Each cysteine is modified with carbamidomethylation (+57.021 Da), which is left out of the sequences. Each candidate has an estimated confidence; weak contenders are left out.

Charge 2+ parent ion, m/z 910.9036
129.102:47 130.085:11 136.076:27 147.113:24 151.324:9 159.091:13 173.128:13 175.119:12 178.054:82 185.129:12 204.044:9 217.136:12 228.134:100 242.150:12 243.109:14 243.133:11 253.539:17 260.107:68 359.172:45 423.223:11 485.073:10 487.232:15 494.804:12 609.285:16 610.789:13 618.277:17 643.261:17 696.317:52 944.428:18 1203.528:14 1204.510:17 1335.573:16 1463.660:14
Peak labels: 147.11 [y(1)] | 423.22 [y(3)] | 609.29 [y(5)] | 696.32 [y(6)] | 944.43 [y(8)] | 1203.53 [y(10)] | 228.13 [b(2)] | 359.17 [b(3)] | 487.23 [b(4)] | 618.28 [b(5)] | 129.10 [y(1)-H2O] | 130.09 [y(1)-NH3] | 260.11 [int. MQ]
Possible identities:
1. [Carbamyl]-ALMQMMQTFSADFEK - 0.90
Share of listed intensity explained: 56%
Cleavages seen: 9 of 14
Species: Nematostella vectensis

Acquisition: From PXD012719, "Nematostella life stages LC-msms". The sample was obtained from Nematostella vectensis. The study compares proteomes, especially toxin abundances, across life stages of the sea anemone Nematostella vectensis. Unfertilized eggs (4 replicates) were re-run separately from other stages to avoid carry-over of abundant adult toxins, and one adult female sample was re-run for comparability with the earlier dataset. Peptides were produced with trypsin as the protease. Measured on Q Exactive. Fragment m/z values are singly charged equivalents where a charge could be assigned, and as recorded otherwise.